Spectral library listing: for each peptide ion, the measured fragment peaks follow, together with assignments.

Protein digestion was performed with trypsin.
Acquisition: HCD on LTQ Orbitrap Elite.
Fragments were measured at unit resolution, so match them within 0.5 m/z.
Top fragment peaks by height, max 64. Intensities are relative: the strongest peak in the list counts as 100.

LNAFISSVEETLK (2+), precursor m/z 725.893
129.10 4 y1-H2O
130.07 4
147.06 6 y1
158.07 4
183.08 13
186.13 6
191.07 5
200.15 8 a2
201.12 4
211.10 15 b2-NH3
219.16 9
228.15 72 b2
229.08 7
233.12 7
254.16 8
260.22 4 y2
261.16 5
281.19 5 b3-H2O
282.17 6 b3-NH3
288.15 4
299.18 68 b3
300.19 7
305.20 3
316.13 3
332.25 4
333.15 18
341.17 3
361.23 15 y3
368.16 3
375.27 3
401.26 30
402.26 4
412.18 3
418.24 15 a4
419.33 5
429.28 10 b4-NH3
446.19 18 b4
447.33 4 b4 13C
488.33 3
490.37 13 y4
514.25 5
516.28 4
531.39 4 a5
532.31 4
615.30 5
619.36 14 y5
620.46 3 y5 13C
718.38 9 y6
728.40 6
746.42 3
805.48 25 y7
806.47 5 y7 13C
874.48 5 y8-H2O
892.50 100 y8
893.50 31 y8 13C
894.54 4
987.61 4 y9-H2O
1005.59 62 y9
1006.63 24 y9 13C
1152.72 30 y10
1153.67 15 y10 13C
1223.73 29 y11
1224.72 14 y11 13C
1337.74 5 y12
Estimated confidence: confident

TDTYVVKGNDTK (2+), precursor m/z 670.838
129.11 38 y1-H2O
130.08 13
136.03 18 imm. Y
147.10 31 y1
171.11 16
189.06 15 a2
217.09 63 b2
228.18 9
230.12 19
237.09 18
248.20 100 y2
262.16 8
263.16 9
265.11 27
290.17 9 a3
300.08 37 b3-H2O
318.18 60 b3
319.06 11
343.08 9
346.14 8
359.05 8
361.00 10
361.98 18
363.05 11
364.18 19
415.18 21
431.06 20 y8++
435.19 21
453.25 17 a4
463.18 35 b4-H2O
479.25 9
481.25 21 b4
512.39 34 y9++
514.23 20
516.32 10 y5-H2O
517.22 9
534.28 56 y5
535.29 14 y5 13C
552.27 11 a5
562.63 55
563.37 27
580.29 24 b5
581.21 9 b5 13C
613.32 11
615.46 8
620.46 13 y11++
644.40 8 y6-H2O
652.48 16
661.68 29
662.38 99 y6
663.36 21 y6 13C
679.40 12 b6
744.43 11 y7-NH3
761.46 88 y7
762.46 32 y7 13C
843.47 9 y8-NH3
860.48 77 y8
861.52 24 y8 13C
877.54 11
1023.61 27 y9
1024.56 14 y9 13C
1093.61 38 b10
1094.54 16 b10 13C
1124.69 16 y10
Estimated confidence: confident

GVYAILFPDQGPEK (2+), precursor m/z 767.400
136.04 51 imm. Y
147.09 22 y1
157.08 18 b2
183.09 11
185.16 23
188.09 25
199.15 31
205.16 22
207.14 11
211.15 11
227.17 13
235.17 13
320.23 30 b3
341.12 11
362.20 11
373.21 17 b4-H2O or y3
374.22 11
376.17 12
391.27 45 b4
395.12 11
430.29 26 y4
431.27 20
433.24 20
459.29 13 y8++
477.24 37
478.22 11
504.20 18 b5
518.41 11
520.25 16
541.29 12 y5-NH3
546.22 12
558.38 20 y5
576.30 17
588.19 12
596.47 13
605.40 11
606.39 11
633.36 16
640.19 11
641.34 17
673.43 12 y6
770.44 87 y7
771.39 16 y7 13C
786.43 100
787.42 64
788.49 12
899.57 21
900.52 17
913.54 14
914.55 13
917.48 52 y8
918.54 18 y8 13C
937.53 12
977.61 20
978.66 13
986.62 41
987.59 33
988.48 13
995.58 10
1030.58 42 y9
1031.55 16 y9 13C
1091.63 14
1143.71 20 y10
1220.74 11
Estimated confidence: confident

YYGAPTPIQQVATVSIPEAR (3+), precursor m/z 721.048
173.11 11
183.08 10
246.18 22 y2
249.12 10
277.19 12
299.12 39 a2
300.19 11
327.16 24 b2
339.26 16
384.16 50 b3
385.18 16 b3 13C
427.25 24 a4
440.17 13
455.20 40 b4
456.18 10 b4 13C
467.34 15
472.30 92 y4
473.34 24 y4 13C
516.35 19
517.35 9
553.31 12
560.58 15 b10++
566.30 13
585.34 25 y5
586.34 14
635.34 10 b6-H2O
637.35 11
645.65 12 b12++
653.37 23 b6
654.32 12 b6 13C
665.32 13
672.42 100 y6
673.44 34 y6 13C
674.46 12
703.38 10
746.29 22
755.11 13 y14++
757.45 13
771.52 33 y7
772.48 13 y7 13C
793.45 10
810.49 20
835.55 10
836.53 10
845.26 25
846.33 12
854.17 9 y16++
863.45 12 b8
872.59 53 y8
873.53 31 y8 13C
874.55 14
892.53 10
919.62 16
943.62 62 y9
944.59 40 y9 13C
945.56 10
991.60 12 b9
992.60 13
1042.72 14 y10
1043.70 10 y10 13C
1119.61 22 b10
1120.64 22
1170.72 10 y11
1372.88 12
Estimated confidence: confident